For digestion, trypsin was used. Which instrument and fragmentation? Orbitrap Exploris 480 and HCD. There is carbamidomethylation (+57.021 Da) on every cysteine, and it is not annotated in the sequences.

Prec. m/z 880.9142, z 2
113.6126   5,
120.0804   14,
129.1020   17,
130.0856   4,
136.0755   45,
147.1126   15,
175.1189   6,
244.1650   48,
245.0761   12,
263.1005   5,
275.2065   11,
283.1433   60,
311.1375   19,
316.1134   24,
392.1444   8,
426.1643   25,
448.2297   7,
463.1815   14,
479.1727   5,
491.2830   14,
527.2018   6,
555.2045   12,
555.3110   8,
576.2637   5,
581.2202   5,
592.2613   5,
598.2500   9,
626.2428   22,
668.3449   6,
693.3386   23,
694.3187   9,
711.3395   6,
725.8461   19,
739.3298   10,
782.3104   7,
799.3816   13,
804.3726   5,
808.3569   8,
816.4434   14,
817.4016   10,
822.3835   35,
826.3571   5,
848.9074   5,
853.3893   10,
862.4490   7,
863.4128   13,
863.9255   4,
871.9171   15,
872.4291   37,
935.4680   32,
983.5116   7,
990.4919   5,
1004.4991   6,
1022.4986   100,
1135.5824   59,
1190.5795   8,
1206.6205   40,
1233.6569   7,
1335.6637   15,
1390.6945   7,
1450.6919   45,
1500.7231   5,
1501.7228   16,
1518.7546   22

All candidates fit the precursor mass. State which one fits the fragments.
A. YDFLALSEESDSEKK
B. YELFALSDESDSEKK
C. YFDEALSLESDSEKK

Candidate C: YFDEALSLESDSEKK.

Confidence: firm, 99%
Ions assigned: y1 +K at 147.1126; y2 +K at 275.2065; y4 +SE at 491.2830; y6 +SD at 693.3386; y7 +E at 822.3835; y8 +L at 935.4680; y9 +S at 1022.4986; y10 +L at 1135.5824; y11 +A at 1206.6205; y12 +E at 1335.6637; y12 2+ at 668.3449; y13 +D at 1450.6919; y13 2+ at 725.8461; y14 2+ +F at 799.3816; b2 +YF at 311.1375; b3 +D at 426.1643; b4 +E at 555.2045; b5 +A at 626.2428; b6 +L at 739.3298; b7 +S at 826.3571; y1-H2O at 129.1020; y1-NH3 at 130.0856; y7-H2O at 804.3726; y9-H2O at 1004.4991; b7-H2O at 808.3569; a2 at 283.1433; a5 at 598.2500; prec-H2O 2+ at 871.9171; internal-DE at 245.0761; internal-FD at 263.1005; internal-DEA at 316.1134; internal-FDE at 392.1444; internal-FDEA at 463.1815; immonium F at 120.0804; immonium Y at 136.0755